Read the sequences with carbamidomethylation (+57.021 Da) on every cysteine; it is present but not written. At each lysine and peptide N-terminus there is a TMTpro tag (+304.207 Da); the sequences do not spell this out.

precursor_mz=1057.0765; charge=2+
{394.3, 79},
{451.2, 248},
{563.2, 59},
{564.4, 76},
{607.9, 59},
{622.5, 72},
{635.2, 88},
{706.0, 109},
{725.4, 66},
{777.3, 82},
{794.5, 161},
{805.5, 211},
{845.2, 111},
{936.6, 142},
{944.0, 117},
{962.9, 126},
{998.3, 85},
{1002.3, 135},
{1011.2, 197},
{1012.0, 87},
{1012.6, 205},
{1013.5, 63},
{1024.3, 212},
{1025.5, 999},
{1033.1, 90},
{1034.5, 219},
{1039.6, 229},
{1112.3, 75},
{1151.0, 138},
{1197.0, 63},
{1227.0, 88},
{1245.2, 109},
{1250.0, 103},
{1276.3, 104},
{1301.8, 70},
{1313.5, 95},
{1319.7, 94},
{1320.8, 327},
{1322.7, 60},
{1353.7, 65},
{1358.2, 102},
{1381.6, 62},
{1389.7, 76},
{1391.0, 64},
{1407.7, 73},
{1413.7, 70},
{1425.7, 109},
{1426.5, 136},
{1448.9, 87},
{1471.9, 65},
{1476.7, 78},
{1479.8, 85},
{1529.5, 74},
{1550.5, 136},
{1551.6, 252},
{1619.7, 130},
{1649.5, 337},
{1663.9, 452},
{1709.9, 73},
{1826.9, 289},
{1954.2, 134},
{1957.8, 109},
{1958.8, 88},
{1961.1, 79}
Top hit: CVTEPSAGSDVAAIK
Estimated confidence: good
Next best: -
Calculated mass: 2112.1382 Da
Precursor mass error: +0.1 ppm
Cleavages seen: 6 of 14
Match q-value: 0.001
Protein: Medium-chain specific acyl-CoA dehydrogenase, mitochondrial (Acadm, P45952)
Measured neutral mass: 2112.138 Da
Specificity: one end was not made by the enzyme
Residues whose order the peaks leave open: C1-T3, P5-D10, A13-I14
Peak annotations: 451.2 -> y1, 635.2 -> y3, 725.4 -> y12^2, 794.5 -> b4, 805.5 -> y5, 1301.8 -> y11-H2O, 1319.7 -> y11, 1389.7 -> b11-H2O, 1407.7 -> b11, 1448.9 -> y12

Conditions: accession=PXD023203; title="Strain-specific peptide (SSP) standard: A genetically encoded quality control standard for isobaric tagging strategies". Biological source: Mus musculus. Conditions of this sample: material: liver; mixed channels: liver from 8 mouse strains (129S1/SvImJ, A/J, C57BL/6J, CAST/EiJ, NOD/ShiLtJ, NZO/HlLtJ, PWK/PhJ, WSB/EiJ). Protease used: trypsin. Recorded with CID fragmentation (instrument: Orbitrap Eclipse). Fragments were measured at unit resolution, so match them within 0.5 m/z.